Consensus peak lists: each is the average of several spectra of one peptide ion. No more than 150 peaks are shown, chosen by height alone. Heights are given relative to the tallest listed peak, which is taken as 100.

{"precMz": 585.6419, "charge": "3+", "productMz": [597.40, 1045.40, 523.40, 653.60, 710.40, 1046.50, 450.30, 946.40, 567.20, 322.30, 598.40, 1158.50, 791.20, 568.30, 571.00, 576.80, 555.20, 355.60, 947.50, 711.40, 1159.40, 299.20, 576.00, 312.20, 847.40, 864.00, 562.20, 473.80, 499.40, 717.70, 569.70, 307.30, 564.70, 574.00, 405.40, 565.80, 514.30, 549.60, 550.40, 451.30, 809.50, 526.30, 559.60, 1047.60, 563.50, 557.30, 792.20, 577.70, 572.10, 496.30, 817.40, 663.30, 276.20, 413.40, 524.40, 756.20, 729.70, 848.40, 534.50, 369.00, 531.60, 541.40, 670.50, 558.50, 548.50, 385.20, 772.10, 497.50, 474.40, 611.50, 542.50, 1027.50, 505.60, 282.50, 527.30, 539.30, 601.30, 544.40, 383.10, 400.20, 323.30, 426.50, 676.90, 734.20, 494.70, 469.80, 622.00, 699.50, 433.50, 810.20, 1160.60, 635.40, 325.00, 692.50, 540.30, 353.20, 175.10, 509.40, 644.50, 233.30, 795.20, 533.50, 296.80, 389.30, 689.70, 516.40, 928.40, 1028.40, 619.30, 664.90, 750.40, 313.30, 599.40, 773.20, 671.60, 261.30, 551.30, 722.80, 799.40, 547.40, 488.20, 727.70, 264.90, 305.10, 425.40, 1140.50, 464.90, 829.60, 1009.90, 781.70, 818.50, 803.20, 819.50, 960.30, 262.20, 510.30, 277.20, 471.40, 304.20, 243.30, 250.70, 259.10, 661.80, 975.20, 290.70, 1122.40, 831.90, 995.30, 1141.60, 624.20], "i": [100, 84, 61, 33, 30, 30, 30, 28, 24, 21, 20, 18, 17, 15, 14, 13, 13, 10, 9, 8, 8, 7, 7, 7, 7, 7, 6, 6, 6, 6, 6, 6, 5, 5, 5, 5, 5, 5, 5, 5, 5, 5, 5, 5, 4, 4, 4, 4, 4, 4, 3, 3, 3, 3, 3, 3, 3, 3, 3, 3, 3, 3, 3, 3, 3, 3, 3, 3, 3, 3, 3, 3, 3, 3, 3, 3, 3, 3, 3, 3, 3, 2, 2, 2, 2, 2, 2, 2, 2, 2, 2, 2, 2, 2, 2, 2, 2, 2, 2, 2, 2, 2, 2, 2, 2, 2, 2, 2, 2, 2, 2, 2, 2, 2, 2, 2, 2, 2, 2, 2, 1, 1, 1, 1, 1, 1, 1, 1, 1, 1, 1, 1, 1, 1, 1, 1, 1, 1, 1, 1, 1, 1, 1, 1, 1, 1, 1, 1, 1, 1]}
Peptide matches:
- LPTPSSSFEVLFQFR (secure, 99%)
Elemental formula: C83H123N19O23; Monoisotopic mass: 1753.9039 Da; Intensity explained: 60%; Protein: L-type lectin-like domain-containing protein C126.08c (SPCC126.08c, O94401); Protein positions: 77-91
Interpreted peaks:
m/z 322.30: y2
m/z 450.30: y3
m/z 597.40: y4
m/z 710.40: y5
m/z 355.60: y5(2+)
m/z 809.50: y6
m/z 312.20: b3
m/z 496.30: b5
m/z 817.40: b8
m/z 946.40: b9
m/z 1045.40: b10
m/z 523.40: b10(2+)
m/z 1158.50: b11
m/z 653.60: b12(2+)
m/z 791.20: b14(2+)
m/z 571.00: b11-H2O(2+)
m/z 555.20: a6
m/z 451.30: y3 isotope
m/z 598.40: y4 isotope
m/z 711.40: y5 isotope
m/z 818.50: b8 isotope
m/z 947.50: b9 isotope
m/z 1046.50: b10 isotope
m/z 1159.40: b11 isotope

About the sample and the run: Source organism: Schizosaccharomyces pombe. Note that fragmentation was by CID. Low-resolution MS/MS; allow 0.5 m/z on fragment masses.